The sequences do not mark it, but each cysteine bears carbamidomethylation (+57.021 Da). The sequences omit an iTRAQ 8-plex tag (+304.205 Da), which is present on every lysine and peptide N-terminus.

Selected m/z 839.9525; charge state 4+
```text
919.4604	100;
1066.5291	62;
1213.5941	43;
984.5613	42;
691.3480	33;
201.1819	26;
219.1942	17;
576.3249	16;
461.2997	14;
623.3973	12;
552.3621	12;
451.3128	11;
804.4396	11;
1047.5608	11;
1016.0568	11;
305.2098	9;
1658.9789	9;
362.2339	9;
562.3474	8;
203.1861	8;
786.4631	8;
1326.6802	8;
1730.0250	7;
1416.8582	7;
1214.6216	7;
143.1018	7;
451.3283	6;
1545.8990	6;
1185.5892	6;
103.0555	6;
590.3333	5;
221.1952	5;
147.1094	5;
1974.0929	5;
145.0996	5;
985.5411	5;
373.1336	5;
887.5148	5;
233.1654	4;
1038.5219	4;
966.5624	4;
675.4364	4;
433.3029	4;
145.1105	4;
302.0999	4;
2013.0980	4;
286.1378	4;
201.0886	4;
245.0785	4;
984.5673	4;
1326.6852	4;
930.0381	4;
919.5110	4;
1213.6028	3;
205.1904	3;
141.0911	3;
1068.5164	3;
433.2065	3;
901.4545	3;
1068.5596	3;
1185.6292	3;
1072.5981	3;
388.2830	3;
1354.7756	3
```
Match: GVDDLDFFIGDEAIEKPTYATK (very strong, 99%)
Modified residues: only the fixed ones
Formula: C132[13C]21H238N33[15N]3O47
Calculated mass: 3355.7956 Da
Share of listed intensity explained: 60%
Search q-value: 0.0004
From protein: Actin-related protein 3 (Actr3, Q99JY9)
Location: 54-75
Protein's organism: Mus musculus
Precursor neutral mass: 3355.781 Da
Fragment matches: 451.3128 = y1 +K | 552.3621 = y2 +T | 623.3973 = y3 +A | 786.4631 = y4 +Y | 887.5148 = y5 +T | 984.5673 = y6 +P | 1416.8582 = y7 +K | 1545.8990 = y8 +E | 1658.9789 = y9 +I | 1730.0250 = y10 +A | 930.0381 = y11^2 +E | 1974.0929 = y12 +D | 1016.0568 = y13^2 +G | 1072.5981 = y14^2 +I | 362.2339 = b1 +G | 461.2997 = b2 +V | 576.3249 = b3 +D | 691.3480 = b4 +D | 804.4396 = b5 +L | 919.4604 = b6 +D | 1066.5291 = b7 +F | 1213.6028 = b8 +F | 1326.6852 = b9 +I | 966.5624 = y6-H2O | 2013.0980 = y13-H2O | 901.4545 = b6-H2O | 433.3029 = a2 | 286.1378 = internal IGD | 373.1336 = internal GDEA | 433.2065 = internal FIGD | 562.3474 = internal EK | 305.2098 = tag ion

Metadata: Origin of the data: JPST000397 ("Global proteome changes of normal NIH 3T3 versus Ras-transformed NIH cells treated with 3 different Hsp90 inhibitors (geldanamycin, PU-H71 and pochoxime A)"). Material from Mus musculus was analysed. Experimental condition: material: cultured fibroblast cells; time: 24 h treatment; medium: DMEM with 10% fetal bovine serum; mixed in run: normal NIH-3T3 and Ras-transformed NIH-3T3 cells treated with vehicle (DMSO), geldanamycin, PU-H71 or pochoxime A. Cleaved with trypsin. The peptides were measured on TripleTOF 5600.